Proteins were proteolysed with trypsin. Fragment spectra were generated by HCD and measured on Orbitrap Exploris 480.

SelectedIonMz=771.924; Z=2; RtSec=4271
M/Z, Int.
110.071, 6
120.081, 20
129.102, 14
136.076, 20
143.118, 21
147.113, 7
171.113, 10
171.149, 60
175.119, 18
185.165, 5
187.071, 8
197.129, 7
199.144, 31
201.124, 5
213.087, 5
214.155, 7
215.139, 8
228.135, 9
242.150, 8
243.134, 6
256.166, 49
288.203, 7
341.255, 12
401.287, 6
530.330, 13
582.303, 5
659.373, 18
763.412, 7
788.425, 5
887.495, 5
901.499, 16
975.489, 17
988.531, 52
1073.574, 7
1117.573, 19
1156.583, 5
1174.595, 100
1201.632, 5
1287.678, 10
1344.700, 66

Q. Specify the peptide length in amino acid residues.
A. The peptide has 14 residues.

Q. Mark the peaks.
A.
143.118 int(GL-CO)
171.113 int(GL)
171.149 a(2)
175.119 y(1)
187.071 int(GE)
199.144 b(2)
215.139 int(EL-CO)
228.135 int(GLG)
243.134 int(EL)
256.166 b(3)
288.203 y(2)
401.287 y(3)
530.330 y(4)
659.373 y(5)
763.412 p-NH3++
901.499 y(7)
988.531 y(8)
1117.573 y(9)
1156.583 y(10)-H2O
1174.595 y(10)
1287.678 y(11)
1344.700 y(12)

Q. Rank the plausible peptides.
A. VVGLGESELEEILR (prob. 99%)

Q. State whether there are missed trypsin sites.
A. There are none.